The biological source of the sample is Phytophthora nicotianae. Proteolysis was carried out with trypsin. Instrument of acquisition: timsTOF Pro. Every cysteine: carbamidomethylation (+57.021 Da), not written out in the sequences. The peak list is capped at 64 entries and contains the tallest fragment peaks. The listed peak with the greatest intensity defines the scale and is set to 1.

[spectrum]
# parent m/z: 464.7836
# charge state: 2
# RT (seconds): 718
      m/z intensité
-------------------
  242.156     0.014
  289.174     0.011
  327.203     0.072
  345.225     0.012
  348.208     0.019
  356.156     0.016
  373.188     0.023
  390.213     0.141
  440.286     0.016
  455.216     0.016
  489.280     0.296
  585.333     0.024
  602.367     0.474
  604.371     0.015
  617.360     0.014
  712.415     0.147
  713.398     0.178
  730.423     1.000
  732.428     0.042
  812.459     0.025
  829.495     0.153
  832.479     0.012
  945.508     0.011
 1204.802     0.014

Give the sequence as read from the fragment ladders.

Precursor m/z = 464.7836, charge = 2+, neutral mass = 927.553 Da.

The y series is read from the C-terminus and starts from water plus a proton (19.018):
y 390.213: +371.195 = a stretch that the mass alone does not identify
y 489.280: +99.067 = V
y 602.367: +113.087 = L/I
y 730.423: +128.056 = Q
y 829.495: +99.072 = V
How far from the last y ion to MH+? 99.06 = V

b ladder, read from the N-terminal end, beginning with a proton (1.007):
b 327.203: +326.196 = a stretch that the mass alone does not identify
b 440.286: +113.083 = L/I

So far the sequence reads VVQLV[371.195 Da], with masses in place of the unread parts. L is written for L/I.

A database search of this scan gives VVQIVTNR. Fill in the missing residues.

371.195: TNR, 371.192 by calculation
Whole peptide: calculated 927.550 Da, measured 927.553.

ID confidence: high
Peak annotations:
| m/z | ion |
|---|---|
| 390.213 | y3 |
| 489.280 | y4 |
| 602.367 | y5 |
| 730.423 | y6 |
| 829.495 | y7 |
| 327.203 | b3 |
| 440.286 | b4 |
| 373.188 | y3-NH3 |
| 585.333 | y5-NH3 |
| 712.415 | y6-H2O |
| 713.398 | y6-NH3 |
| 812.459 | y7-NH3 |